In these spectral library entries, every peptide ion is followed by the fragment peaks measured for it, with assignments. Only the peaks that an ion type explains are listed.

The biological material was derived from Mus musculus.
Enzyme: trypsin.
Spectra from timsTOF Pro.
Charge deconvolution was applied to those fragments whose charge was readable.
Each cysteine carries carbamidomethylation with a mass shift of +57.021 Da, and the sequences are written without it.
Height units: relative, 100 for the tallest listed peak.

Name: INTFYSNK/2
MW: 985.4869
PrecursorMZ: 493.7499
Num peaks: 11
228.1342 4 b2
244.1306 6 y2-NH3
261.1535 6 y2
348.1870 32 y3
412.1842 6 int TFY
511.2494 56 y4
658.3168 47 y5
759.3655 100 y6
855.3965 13 y7-H2O
856.3847 12 y7-NH3
873.4105 81 y7
Certainty: 99%